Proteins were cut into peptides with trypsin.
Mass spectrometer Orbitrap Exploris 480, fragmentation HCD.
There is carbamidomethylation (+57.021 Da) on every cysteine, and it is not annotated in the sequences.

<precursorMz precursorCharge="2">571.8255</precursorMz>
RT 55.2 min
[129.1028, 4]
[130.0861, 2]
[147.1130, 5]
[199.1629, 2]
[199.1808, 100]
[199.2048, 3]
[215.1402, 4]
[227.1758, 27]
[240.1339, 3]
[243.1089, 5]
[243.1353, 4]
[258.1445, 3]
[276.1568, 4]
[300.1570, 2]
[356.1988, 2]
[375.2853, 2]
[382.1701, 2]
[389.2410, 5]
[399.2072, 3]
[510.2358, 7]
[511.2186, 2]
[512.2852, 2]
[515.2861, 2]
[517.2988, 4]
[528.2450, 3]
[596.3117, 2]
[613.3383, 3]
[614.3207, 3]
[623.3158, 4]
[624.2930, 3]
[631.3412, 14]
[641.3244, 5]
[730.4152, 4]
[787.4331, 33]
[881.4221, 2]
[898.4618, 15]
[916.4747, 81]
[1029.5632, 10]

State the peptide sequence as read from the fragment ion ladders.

Precursor m/z 571.8255, charge 2+, neutral mass 1141.636 Da.

y series from the C-terminal end, starting value H2O + H+ (19.018):
y1 147.1130: +128.0952 = K
y2 276.1568: +129.0438 = E
y3 389.2410: +113.0842 = L/I
y4 517.2988: +128.0578 = Q
y5 631.3412: +114.0424 = N
y6 730.4152: +99.0740 = V
y7 787.4331: +57.0179 = G
y8 916.4747: +129.0416 = E
y9 1029.5632: +113.0885 = L/I
Gap from the last y ion to MH+: 113.08 = L/I

This spectrum was matched to LIEGVNQIEK, which has a computed mass of 1141.634 Da. Caveat: nothing in these steps tells L from I.

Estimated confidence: 0.99
Peak assignments:
- 147.1130: y1
- 276.1568: y2
- 389.2410: y3
- 517.2988: y4
- 631.3412: y5
- 730.4152: y6
- 787.4331: y7
- 916.4747: y8
- 1029.5632: y9
- 515.2861: y9++
- 227.1758: b2
- 129.1028: y1-H2O
- 130.0861: y1-NH3
- 258.1445: y2-H2O
- 613.3383: y5-H2O
- 614.3207: y5-NH3
- 898.4618: y8-H2O
- 199.1808: a2
- 215.1402: IE-CO internal
- 243.1089: NQ internal
- 243.1353: IE internal
- 300.1570: IEG internal